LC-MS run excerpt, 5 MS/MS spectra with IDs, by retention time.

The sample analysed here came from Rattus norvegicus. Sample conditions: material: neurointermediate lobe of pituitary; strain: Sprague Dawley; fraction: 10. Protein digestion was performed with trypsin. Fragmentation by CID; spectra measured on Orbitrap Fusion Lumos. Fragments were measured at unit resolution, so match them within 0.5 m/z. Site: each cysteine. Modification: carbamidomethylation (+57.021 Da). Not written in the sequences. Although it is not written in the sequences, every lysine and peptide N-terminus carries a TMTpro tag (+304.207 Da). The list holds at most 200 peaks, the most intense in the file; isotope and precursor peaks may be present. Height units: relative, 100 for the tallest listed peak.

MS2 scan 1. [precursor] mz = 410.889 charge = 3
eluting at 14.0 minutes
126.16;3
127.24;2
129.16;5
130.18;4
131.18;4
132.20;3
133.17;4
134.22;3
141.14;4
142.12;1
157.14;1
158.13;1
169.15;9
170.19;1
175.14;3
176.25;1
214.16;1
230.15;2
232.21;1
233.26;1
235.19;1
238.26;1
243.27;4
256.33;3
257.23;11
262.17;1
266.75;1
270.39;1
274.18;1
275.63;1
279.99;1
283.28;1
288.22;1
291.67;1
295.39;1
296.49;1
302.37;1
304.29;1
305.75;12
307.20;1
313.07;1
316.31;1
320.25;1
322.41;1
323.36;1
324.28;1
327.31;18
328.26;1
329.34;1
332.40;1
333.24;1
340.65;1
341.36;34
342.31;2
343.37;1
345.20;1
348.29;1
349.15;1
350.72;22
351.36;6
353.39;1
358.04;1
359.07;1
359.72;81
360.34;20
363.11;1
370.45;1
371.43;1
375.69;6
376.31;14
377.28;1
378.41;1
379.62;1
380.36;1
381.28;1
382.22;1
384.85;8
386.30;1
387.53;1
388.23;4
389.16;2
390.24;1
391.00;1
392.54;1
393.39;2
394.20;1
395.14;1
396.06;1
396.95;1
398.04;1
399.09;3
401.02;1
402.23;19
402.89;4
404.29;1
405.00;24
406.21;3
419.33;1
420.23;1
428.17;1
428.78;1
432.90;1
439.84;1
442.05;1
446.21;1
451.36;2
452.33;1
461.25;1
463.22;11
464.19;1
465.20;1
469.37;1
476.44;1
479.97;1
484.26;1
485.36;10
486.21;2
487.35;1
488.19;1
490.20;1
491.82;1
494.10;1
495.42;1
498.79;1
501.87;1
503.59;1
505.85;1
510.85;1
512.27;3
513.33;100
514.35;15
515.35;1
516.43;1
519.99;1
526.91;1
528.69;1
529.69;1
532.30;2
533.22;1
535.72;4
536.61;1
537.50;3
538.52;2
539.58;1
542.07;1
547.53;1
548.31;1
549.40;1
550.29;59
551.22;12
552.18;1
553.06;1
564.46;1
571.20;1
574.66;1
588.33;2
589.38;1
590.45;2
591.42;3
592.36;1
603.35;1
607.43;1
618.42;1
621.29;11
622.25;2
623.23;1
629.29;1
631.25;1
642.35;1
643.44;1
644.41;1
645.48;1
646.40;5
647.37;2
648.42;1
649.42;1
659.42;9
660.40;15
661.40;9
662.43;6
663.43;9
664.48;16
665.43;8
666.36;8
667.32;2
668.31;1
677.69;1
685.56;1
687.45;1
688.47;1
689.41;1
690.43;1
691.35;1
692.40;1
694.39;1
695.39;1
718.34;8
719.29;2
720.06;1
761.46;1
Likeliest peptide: AHPASGGSSR
Confidence in the match: 99%
Calculated mass: 1229.6437 Da; Organism: Rattus norvegicus; Measured neutral mass: 1229.645 Da; Residues whose order the peaks leave open: G6-S9
Ions assigned: y1 175.14; y5 463.22; y6 550.29; y7 621.29; y8 718.34; y8++ 359.72; b1 376.31; b2 513.33; b2++ 257.23; b3++ 305.75; b4++ 341.36; b5++ 384.85; y4-H2O 388.23; y6-H2O 532.30; y8-H2O++ 350.72; b4-H2O 663.43; a2 or b8++ 485.36; parent-H2O+++ 405.00; b1 isotope 377.28; y5 isotope 464.19; b2 isotope 514.35; y6-H2O isotope 533.22; y6 isotope 551.22; y7 isotope 622.25; y8 isotope 719.29

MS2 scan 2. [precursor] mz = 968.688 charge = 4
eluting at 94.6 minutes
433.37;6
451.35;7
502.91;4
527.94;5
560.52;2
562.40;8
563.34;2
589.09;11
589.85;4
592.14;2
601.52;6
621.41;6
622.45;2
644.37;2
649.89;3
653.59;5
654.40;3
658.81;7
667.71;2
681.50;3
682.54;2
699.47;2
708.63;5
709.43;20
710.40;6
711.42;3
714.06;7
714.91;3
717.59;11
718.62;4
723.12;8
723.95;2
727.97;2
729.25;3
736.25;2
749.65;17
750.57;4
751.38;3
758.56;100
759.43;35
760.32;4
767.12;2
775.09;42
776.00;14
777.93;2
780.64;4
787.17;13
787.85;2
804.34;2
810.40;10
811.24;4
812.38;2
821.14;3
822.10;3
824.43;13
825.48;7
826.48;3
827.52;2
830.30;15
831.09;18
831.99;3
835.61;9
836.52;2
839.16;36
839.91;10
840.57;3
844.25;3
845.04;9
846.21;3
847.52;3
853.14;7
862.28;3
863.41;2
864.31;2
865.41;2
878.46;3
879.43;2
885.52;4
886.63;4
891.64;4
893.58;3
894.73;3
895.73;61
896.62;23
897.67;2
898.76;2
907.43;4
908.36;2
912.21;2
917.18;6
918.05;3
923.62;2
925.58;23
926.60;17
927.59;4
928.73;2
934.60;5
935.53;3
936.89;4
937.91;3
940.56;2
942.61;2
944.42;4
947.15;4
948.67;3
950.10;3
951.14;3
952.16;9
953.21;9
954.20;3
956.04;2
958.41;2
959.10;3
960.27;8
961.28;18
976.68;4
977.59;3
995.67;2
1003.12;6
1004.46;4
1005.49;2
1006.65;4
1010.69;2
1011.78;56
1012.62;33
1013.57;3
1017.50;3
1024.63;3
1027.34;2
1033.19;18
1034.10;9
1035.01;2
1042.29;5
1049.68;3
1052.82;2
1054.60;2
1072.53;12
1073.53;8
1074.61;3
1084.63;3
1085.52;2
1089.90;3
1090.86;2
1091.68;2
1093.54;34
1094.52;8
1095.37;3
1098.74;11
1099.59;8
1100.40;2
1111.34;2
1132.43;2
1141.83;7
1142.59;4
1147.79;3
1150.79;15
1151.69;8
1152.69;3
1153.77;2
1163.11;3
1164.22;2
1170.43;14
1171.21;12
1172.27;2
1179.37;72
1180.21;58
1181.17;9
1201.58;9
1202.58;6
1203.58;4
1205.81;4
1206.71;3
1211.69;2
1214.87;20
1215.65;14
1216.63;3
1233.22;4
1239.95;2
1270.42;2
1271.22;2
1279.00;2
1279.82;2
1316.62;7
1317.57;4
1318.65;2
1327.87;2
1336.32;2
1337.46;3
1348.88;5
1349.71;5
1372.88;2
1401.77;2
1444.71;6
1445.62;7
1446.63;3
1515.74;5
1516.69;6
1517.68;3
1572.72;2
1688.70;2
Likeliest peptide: QEFDTM[+15.9949]EDQAGDYTMLQDQEGDMDHGLK
Confidence in the match: 99%
Calculated mass: 3870.7156 Da; Measured neutral mass: 3870.723 Da; Residues whose order the peaks leave open: Q1-E2, D12-Y13, Q19-E20, G21-D24, G26-L27
Ions assigned: y1 451.35; y3 621.41; y4 758.56; y8++ 589.09; y10++ 717.59; y11++ 775.09; y12++ 839.16; y13++ 895.73; y14++ 961.28; y15++ 1011.78; y17++ 1150.79; y18++ 1179.37; y19++ 1214.87; y19+++ 810.40; b2 562.40; b3 709.43; b4 824.43; b5 925.58; b6 1072.53; b7 1201.58; b8 1316.62; b9 1444.71; b16++ 1098.74; y14-H2O++ 952.16; b15-H2O++ 1033.19; b9++ or y16-H2O+++ 723.12; b2 isotope 563.34; y3 isotope 622.45; b3 isotope 710.40; y4 isotope 759.43; b4 isotope 825.48; b5 isotope 926.60; b6 isotope 1073.53; b7 isotope 1202.58; b8 isotope 1317.57

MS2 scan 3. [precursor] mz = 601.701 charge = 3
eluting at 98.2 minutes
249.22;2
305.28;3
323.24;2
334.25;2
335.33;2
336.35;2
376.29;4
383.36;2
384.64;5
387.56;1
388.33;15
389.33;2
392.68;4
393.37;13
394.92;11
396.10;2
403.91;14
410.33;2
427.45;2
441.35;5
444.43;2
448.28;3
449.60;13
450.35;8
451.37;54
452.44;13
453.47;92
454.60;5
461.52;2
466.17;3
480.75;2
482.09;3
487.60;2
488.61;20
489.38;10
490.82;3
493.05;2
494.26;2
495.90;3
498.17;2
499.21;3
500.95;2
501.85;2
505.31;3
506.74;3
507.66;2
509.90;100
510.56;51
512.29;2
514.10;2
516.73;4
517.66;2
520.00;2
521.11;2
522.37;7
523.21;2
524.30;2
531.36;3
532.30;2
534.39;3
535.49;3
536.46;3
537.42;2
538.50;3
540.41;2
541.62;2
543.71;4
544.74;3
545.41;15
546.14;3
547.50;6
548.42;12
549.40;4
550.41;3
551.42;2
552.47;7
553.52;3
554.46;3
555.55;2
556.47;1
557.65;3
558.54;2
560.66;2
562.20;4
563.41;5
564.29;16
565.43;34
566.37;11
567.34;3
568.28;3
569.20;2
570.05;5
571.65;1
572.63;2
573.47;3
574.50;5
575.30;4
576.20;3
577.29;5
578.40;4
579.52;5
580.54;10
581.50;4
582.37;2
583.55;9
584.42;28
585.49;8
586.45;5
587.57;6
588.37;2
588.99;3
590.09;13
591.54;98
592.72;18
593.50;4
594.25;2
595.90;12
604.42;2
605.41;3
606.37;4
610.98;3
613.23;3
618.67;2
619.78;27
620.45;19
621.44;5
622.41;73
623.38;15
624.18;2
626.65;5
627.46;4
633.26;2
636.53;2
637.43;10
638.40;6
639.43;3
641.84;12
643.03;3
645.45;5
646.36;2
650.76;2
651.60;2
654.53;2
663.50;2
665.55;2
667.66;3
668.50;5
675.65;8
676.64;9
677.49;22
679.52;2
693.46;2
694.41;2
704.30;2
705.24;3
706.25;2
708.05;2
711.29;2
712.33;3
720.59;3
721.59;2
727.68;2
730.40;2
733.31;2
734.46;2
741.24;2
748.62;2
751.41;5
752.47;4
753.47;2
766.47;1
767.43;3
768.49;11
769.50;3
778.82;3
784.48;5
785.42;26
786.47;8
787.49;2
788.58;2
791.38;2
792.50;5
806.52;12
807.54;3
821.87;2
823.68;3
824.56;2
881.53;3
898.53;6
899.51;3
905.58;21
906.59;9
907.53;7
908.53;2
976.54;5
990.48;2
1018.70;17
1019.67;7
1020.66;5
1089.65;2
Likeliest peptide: SLTSLVLYGNK
Confidence in the match: 99%
Calculated mass: 1802.0799 Da; Organism: Rattus norvegicus; Measured neutral mass: 1802.081 Da; Residues whose order the peaks leave open: S1-T3
Ions assigned: y1 451.37; y2 565.43; y3 622.41; y4 785.42; y4++ 393.37; y5 898.53; b3 606.37; b4 693.46; b5 806.52; b5++ 403.91; b6 905.58; b6++ 453.47; b7 1018.70; b7++ 509.90; b8++ 591.54; b9++ 619.78; y2-NH3 548.42; y4-NH3 768.49; b5-H2O++ 394.92; parent-H2O+++ 595.90; y1 isotope 452.44; y2-NH3 isotope 549.40; y2 isotope 566.37; y3 isotope 623.38; y4-NH3 isotope 769.50; y4 isotope 786.47; b5 isotope 807.54; y5 isotope 899.51; b6 isotope 906.59; b7 isotope 1019.67

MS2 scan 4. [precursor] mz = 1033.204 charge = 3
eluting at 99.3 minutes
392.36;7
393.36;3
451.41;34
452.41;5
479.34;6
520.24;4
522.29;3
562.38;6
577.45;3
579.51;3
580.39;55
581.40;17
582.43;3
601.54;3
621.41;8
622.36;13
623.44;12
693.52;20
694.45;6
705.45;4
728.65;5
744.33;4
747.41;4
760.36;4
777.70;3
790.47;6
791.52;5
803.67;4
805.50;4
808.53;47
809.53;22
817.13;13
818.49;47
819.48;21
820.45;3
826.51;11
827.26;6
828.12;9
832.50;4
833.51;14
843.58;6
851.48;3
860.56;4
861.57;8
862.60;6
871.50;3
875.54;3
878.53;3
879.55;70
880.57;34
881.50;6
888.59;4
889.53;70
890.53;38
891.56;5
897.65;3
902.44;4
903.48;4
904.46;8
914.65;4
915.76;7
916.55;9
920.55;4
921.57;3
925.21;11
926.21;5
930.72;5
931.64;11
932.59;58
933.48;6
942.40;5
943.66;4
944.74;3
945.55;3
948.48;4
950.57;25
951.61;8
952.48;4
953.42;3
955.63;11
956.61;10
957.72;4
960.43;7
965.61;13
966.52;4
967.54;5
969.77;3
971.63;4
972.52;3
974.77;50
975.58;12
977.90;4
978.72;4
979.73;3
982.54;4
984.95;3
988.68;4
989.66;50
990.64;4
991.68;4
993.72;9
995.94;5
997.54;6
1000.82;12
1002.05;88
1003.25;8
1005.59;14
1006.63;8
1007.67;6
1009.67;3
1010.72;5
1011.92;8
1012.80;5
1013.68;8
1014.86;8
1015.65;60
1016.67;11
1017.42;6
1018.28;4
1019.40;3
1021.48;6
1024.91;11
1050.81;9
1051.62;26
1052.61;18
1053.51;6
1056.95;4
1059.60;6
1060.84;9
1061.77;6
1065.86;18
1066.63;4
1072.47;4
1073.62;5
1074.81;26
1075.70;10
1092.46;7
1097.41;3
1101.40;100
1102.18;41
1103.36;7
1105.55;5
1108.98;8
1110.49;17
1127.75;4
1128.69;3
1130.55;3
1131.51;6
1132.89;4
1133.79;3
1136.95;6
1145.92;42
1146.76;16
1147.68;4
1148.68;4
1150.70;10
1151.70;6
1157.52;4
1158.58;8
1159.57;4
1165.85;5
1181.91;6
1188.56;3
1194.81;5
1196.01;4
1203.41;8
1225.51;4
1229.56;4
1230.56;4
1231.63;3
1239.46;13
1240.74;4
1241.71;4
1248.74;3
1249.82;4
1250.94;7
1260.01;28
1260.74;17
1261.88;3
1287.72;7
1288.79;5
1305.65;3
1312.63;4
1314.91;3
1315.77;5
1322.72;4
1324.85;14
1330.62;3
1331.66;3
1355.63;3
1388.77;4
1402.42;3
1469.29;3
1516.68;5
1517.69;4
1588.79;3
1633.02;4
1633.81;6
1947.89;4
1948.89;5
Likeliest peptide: SSPEIAPSDVTDESEVVTAADIEK
Confidence in the match: 99%
Calculated mass: 3096.5847 Da; Organism: Rattus norvegicus; Measured neutral mass: 3096.590 Da; Residues whose order the peaks leave open: P3-E4, P7-S8, D12-E13, S14-E15
Ions assigned: y1 451.41; y2 580.39; y3 693.52; y4 808.53; y5 879.55; y6 950.57; y7 1051.62; y8 1150.70; y9 1249.82; y15++ 955.63; b1 392.36; b2 479.34; b4 705.45; b5 818.49; b6 889.53; b8 1073.62; b10 1287.72; b11 1388.77; b13++ 817.13; b15++ 925.21; b16 1947.89; b16++ 974.77; b18++ 1074.81; b19++ 1110.49; b20++ 1145.92; b22++ 1260.01; y2-H2O 562.38; y6-H2O 932.59; b6-H2O 871.50; b16-H2O++ 965.61; b19-H2O++ 1101.40; y5-H2O or a6 861.57; y1 isotope 452.41; y2 isotope 581.40; y3 isotope 694.45; y4 isotope 809.53; b5 isotope 819.48; y5 isotope 880.57; b6 isotope 890.53; y6-H2O isotope 933.48; y6 isotope 951.61; y7 isotope 1052.61; y8 isotope 1151.70; b10 isotope 1288.79; b16 isotope 1948.89

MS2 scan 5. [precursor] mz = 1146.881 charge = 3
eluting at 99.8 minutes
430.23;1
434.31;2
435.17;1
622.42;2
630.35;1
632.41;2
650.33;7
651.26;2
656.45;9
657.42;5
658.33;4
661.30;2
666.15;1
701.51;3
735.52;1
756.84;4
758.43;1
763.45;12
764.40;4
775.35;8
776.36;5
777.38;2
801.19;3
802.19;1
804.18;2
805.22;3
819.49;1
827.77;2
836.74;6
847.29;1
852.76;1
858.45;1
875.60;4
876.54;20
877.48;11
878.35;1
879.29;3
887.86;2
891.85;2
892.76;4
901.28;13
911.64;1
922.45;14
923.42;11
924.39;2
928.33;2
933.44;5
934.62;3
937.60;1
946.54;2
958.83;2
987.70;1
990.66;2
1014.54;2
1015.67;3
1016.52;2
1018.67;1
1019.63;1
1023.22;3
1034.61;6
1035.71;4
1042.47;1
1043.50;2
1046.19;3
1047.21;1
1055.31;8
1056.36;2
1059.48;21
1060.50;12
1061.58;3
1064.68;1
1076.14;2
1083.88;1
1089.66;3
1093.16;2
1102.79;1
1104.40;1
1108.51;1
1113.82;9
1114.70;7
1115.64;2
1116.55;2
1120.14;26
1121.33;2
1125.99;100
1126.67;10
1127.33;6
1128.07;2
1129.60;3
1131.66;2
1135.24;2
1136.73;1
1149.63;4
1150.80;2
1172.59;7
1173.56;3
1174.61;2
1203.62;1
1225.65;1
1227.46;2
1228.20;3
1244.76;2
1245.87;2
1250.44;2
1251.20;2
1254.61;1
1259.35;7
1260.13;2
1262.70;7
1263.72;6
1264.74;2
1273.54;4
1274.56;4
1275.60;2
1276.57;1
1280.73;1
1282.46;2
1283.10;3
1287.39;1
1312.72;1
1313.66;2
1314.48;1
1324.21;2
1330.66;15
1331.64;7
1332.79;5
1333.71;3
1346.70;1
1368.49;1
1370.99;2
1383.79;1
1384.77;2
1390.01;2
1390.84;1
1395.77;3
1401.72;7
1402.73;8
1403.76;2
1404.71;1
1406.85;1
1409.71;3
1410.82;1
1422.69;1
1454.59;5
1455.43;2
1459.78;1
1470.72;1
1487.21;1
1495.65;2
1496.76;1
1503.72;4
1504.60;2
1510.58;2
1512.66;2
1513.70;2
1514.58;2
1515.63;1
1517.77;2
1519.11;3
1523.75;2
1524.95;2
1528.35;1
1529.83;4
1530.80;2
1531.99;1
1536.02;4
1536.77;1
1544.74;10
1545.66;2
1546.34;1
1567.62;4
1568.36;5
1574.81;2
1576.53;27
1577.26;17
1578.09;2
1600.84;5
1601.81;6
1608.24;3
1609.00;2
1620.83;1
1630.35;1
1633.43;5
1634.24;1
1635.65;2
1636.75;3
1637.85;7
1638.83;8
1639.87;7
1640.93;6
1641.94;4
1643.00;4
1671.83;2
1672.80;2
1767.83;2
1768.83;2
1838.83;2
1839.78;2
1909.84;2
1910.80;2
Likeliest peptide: ESELLGTDLM[+15.9949]NDEAAQAGTLHFNEEDLR
Confidence in the match: 99%
Calculated mass: 3437.6217 Da; Organism: Rattus norvegicus; Measured neutral mass: 3437.621 Da; Residues whose order the peaks leave open: S2-E3, G6-T7, N11-D12, E13-A14, G18-T19, N23-D26, L27-R28
Ions assigned: y6 775.35; y7 922.45; y8 1059.48; y9 1172.59; y11 1330.66; y12 1401.72; y13 1529.83; y14 1600.84; y16++ 901.28; y18++ 1015.67; b1 434.31; b3 650.33; b4 763.45; b5 876.54; b7 1034.61; b8 1149.63; b9 1262.70; b10 1409.71; b14 1838.83; b26++ 1576.53; b3 isotope 651.26; b4 isotope 764.40; y6 isotope 776.36; b5 isotope 877.48; b7 isotope 1035.71; y8 isotope 1060.50; b8 isotope 1150.80; y9 isotope 1173.56; b9 isotope 1263.72; y11 isotope 1331.64; b10 isotope 1410.82; y13 isotope 1530.80; b14 isotope 1839.78